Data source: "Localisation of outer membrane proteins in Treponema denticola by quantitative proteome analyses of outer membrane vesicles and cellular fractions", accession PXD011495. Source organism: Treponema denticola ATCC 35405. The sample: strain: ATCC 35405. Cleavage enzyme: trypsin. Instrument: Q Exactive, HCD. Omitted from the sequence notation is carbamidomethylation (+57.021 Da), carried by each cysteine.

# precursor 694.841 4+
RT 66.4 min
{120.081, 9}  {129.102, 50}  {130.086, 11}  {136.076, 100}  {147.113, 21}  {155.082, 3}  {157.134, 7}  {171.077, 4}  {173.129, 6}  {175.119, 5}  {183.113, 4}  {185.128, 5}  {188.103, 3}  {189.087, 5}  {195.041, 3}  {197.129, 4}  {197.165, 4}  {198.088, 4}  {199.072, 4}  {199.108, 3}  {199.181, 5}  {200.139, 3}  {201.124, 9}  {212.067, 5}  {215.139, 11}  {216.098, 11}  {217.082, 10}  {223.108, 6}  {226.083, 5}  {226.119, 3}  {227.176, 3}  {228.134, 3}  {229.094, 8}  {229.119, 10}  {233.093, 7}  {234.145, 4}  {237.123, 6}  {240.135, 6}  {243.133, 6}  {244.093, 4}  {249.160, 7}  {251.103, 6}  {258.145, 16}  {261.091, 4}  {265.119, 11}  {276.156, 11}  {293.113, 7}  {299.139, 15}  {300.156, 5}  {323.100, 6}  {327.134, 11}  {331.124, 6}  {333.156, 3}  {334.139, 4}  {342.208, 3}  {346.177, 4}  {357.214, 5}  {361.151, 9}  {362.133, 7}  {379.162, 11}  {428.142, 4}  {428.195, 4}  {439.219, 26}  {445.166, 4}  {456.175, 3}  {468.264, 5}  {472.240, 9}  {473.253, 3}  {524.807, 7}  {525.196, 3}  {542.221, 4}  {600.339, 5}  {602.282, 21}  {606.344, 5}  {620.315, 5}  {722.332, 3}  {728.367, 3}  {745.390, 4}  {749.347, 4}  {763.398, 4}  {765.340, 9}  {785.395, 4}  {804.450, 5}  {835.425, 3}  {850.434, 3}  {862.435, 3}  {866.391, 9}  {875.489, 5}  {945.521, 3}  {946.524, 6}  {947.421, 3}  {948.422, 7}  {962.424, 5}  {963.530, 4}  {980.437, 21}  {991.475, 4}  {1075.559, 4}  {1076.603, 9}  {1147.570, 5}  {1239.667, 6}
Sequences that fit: {"KLDDKYSLLYSENNINTYYYEK": "99%"}
Elemental formula: C127H186N28O42 | Theoretical neutral mass: 2775.3279 Da | Share of listed intensity explained: 72% | Bond coverage: 16 of 21 | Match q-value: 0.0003 | From protein: TIR domain-containing protein (TDE_1618, Q73M91) | Protein positions: 113-134 | Order not fixed by the main ion series: K1-D3, S11-E12, N14-I15
Matched peaks:
- imm. Y, 136.076
- y1-H2O, 129.102
- y3, 439.219
- y7, 980.437
- y4, 602.282
- y1, 147.113
- y2-H2O, 258.145
- YY-CO internal, 299.139
- y1-NH3, 130.086
- NTY internal, 379.162
- YY internal, 327.134
- y2, 276.156
- NT internal, 216.098
- TY internal, 265.119
- LD internal, 229.119
- SE internal, 217.082
- SL internal, 201.124
- b9, 1076.603
- y5, 765.340
- NTY-H2O internal, 361.151
- y6, 866.391
- b4, 472.240
- NN internal, 229.094
- YS-H2O internal, 233.093
- YE internal, 293.113
- SL-CO internal, 173.129
- SEN internal, 331.124
- TY-CO internal, 237.123
- YS internal, 251.103
- b10, 1239.667
- YS-CO internal, 223.108
- LL-CO internal, 199.181
- b3, 357.214
- y7-H2O, 962.424
- b5, 600.339
- SE-CO internal, 189.087
- EN-H2O internal, 226.083
- b13++, 785.395
- SL-H2O internal, 183.113
- SENN internal, 445.166
- SE-H2O internal, 199.072
- NT-H2O internal, 198.088
- NTYY internal, 542.221
- EN internal, 244.093
- b6, 763.398
- b6-H2O, 745.390
- NI-CO internal, 200.139
- LL internal, 227.176
- b7, 850.434
- NT-CO internal, 188.103
- NI internal, 228.134
- YYE internal, 456.175
- b12++, 728.367
- b8-H2O++, 473.253